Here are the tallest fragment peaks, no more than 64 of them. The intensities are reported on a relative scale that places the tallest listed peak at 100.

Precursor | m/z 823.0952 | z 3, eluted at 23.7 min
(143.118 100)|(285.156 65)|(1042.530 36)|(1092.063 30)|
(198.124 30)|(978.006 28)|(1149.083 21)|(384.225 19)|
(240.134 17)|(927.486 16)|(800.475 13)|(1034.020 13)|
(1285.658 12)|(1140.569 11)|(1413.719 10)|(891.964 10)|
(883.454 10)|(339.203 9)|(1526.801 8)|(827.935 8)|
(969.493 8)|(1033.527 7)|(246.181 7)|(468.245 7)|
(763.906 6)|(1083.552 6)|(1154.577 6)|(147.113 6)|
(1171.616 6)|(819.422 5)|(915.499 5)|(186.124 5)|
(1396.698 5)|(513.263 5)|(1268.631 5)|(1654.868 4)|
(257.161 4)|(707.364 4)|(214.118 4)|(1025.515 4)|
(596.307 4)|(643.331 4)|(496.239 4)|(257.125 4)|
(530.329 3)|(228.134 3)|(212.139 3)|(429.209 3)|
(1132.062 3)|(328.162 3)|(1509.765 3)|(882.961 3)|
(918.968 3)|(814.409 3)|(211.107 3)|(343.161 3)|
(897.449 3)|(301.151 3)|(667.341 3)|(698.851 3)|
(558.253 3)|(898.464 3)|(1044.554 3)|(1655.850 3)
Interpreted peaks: y1 147.113, y2 246.181, y5 530.329, y7 800.475, y8 915.499, y10 1171.616, y11 1285.658, y11 2+ 643.331, y12 1413.719, y12 2+ 707.364, y13 1526.801, y13 2+ 763.906, y14 1654.868, y14 2+ 827.935, y15 2+ 891.964, y16 2+ 927.486, y17 2+ 978.006, y18 2+ 1042.530, y19 2+ 1092.063, y20 2+ 1149.083, b2 285.156, b3 384.225, b4 513.263, y11-NH3 1268.631, y12-NH3 1396.698, y12-NH3 2+ 698.851, y13-NH3 1509.765, y14-NH3 2+ 819.422, y15-H2O 2+ 882.961, y15-NH3 2+ 883.454, y16-NH3 2+ 918.968, y18-H2O 2+ 1033.527, y18-NH3 2+ 1034.020, y19-NH3 2+ 1083.552, y20-NH3 2+ 1140.569, b4-NH3 496.239, b5-H2O 596.307, b6-H2O 667.341, a1 143.118, a2 257.161, internal NV-CO 186.124, internal NV 214.118, internal NI 228.134, internal QQ 257.125, internal TAQ 301.151, internal AQQ 328.162, internal NVE 343.161, internal TAQQ 429.209
Shortlist: {"(cam)-INVETAQQLQNQQDNRGNIVK": 0.85}
Mods: carbamidomethylation on the N-terminus
Matched intensity: 84%
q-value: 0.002
Protein's organism: Arabidopsis thaliana
Measured neutral mass: 2466.264 Da
Residues the ladder does not order: N15-R16, G17-I19

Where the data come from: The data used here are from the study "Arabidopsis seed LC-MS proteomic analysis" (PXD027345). Sample: Arabidopsis thaliana. Recorded for this sample: strain: Columbia-0; material: germinating seeds; genotype: wild type; extract: total protein, chloroform/methanol precipitation, tryptic digest. The proteins had been digested by trypsin. Fragmentation by HCD; spectra measured on Q Exactive HF.